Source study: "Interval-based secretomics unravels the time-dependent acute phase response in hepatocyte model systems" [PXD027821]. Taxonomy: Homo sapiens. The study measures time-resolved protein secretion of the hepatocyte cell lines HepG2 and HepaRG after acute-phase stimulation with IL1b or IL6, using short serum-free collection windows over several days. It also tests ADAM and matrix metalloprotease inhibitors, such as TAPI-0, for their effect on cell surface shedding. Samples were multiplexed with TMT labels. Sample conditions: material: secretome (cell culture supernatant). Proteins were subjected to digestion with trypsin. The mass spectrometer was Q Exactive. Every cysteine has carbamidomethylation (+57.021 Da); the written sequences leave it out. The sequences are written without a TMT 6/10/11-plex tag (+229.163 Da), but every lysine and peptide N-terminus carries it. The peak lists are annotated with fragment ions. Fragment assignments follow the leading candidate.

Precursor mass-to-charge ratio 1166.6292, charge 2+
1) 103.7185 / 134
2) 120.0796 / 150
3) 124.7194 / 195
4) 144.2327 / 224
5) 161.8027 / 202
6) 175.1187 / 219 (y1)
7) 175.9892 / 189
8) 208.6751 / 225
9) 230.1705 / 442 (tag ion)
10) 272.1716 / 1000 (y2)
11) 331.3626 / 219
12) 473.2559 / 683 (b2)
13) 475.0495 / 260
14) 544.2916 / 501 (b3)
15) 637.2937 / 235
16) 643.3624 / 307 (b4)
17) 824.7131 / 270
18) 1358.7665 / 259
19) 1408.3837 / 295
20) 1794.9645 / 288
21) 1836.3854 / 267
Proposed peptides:
1) QDAVPPVPAALQSMPTLDPR (confidence 90%)
PTMs: only the fixed ones | Chemical formula: C100[13C]4H171N26[15N]O31S | Monoisotopic mass: 2331.2460 Da | Error: -0.9 ppm | Intensity explained: 48% | Bonds covered: 5 of 19 | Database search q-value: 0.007 | Measured neutral mass: 2331.244 Da